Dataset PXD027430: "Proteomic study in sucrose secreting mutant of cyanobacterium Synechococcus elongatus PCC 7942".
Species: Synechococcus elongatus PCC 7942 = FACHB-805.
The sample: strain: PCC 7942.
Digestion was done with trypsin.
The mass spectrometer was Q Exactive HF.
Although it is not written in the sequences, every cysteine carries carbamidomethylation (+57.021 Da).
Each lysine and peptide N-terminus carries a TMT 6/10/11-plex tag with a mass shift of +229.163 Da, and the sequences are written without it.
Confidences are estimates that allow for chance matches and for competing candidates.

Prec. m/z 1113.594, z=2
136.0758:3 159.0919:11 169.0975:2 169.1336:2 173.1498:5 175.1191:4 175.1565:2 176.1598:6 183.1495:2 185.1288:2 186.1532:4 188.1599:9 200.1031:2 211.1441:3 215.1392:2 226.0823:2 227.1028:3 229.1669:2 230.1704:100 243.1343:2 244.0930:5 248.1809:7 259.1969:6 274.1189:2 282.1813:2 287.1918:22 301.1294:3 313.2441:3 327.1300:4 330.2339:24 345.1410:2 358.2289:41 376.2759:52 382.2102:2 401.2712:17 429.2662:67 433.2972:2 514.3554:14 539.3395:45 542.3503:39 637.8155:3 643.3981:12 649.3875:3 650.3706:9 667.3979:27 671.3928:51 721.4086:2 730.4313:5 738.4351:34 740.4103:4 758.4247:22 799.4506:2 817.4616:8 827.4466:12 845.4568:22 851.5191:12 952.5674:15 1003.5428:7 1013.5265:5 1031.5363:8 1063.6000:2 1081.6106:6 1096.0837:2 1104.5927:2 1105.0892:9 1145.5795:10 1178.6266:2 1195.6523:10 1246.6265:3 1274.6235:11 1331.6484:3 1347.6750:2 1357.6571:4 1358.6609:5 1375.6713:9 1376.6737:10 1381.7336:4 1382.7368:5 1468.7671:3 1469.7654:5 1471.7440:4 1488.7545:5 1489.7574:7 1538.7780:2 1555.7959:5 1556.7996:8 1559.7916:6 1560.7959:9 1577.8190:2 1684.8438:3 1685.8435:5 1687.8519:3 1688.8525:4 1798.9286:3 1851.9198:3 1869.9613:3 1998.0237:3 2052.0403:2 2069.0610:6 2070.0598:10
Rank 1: GAALESSWNETLAQYK
Reliability: very strong, 99%
Formula: C94[13C]8H158N22[15N]2O31
Theoretical neutral mass: 2225.1734 Da
Cleavages seen: 15 of 15
From protein: Transketolase (Synpcc7942_0538, Q31QU9)
Protein positions: 308-323
Organism: Synechococcus elongatus
Neutral mass: 2225.173 Da
Order not fixed by the main ion series: none
What each peak is: 136.0758 Y immonium | 159.0919 W immonium | 185.1288 internal AL | 200.1031 internal AQ | 215.1392 internal TL | 226.0823 internal NE-H2O | 230.1704 tag ion | 243.1343 internal LE | 244.0930 internal NE | 259.1969 a_1 | 274.1189 internal SW | 287.1918 b_1 | 301.1294 internal WN | 327.1300 internal NET-H2O | 330.2339 a_2 | 345.1410 internal NET | 358.2289 b_2 | 376.2759 y_1 | 401.2712 a_3 | 429.2662 b_3 | 514.3554 a_4 | 539.3395 y_2 | 542.3503 b_4 | 643.3981 a_5 | 649.3875 y_3-H2O | 650.3706 y_3-NH3 | 667.3979 y_3 | 671.3928 b_5 | 721.4086 y_4-NH3 | 730.4313 a_6 | 738.4351 y_4 | 740.4103 b_6-H2O | 758.4247 b_6 | 817.4616 a_7 | 827.4466 b_7-H2O | 845.4568 b_7 | 851.5191 y_5 | 952.5674 y_6 | 1003.5428 a_8 | 1013.5265 b_8-H2O | 1031.5363 b_8 | 1063.6000 y_7-H2O | 1081.6106 y_7 | 1104.5927 p-H2O++ | 1105.0892 p-NH3++ | 1145.5795 b_9 | 1178.6266 y_8-NH3 | 1195.6523 y_8 | 1246.6265 a_10 | 1274.6235 b_10 | 1347.6750 a_11 | 1357.6571 b_11-H2O | 1358.6609 b_11-H2O 13C | 1375.6713 b_11 | 1376.6737 b_11 13C | 1381.7336 y_9 | 1382.7368 y_9 13C | 1468.7671 y_10 | 1469.7654 y_10 13C | 1488.7545 b_12 | 1489.7574 b_12 13C | 1538.7780 y_11-NH3 | 1555.7959 y_11 | 1556.7996 y_11 13C | 1559.7916 b_13 | 1560.7959 b_13 13C | 1684.8438 y_12 | 1685.8435 y_12 13C | 1687.8519 b_14 | 1688.8525 b_14 13C | 1851.9198 y_14-NH3